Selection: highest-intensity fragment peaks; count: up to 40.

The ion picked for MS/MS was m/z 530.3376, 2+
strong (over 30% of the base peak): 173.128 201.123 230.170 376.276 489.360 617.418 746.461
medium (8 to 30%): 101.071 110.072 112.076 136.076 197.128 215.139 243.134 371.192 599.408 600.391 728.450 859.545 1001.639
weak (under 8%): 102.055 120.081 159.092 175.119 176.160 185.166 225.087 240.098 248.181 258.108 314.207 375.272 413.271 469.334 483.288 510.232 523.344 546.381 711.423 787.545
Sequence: TVIEQIK[TMT6plex] [strong]
Error: +6.4 ppm; Matched intensity: 82%; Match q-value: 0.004; Protein match: Thymidylate synthase (thyA, P67046); Position in protein: 169-175; Measured neutral mass: 1058.661 Da
Marked peaks: 101.071 Imm-Q, 102.055 Imm-E, 173.128 a2, 201.123 b2, 215.139 int(IE-CO), 230.170 cleaved tag, 240.098 int(EQ-H2O), 243.134 int(IE), 258.108 int(EQ), 314.207 b3, 371.192 int(IEQ), 376.276 y1, 489.360 y2, 599.408 y3-H2O, 600.391 y3-NH3, 617.418 y3, 728.450 y4-H2O, 746.461 y4, 859.545 y5

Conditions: The sample originates from Staphylococcus aureus. The sample: tmt mix: ticagrelor doses and temperatures (2D thermal proteome profiling). The digestion used trypsin. Instrument used: Q Exactive.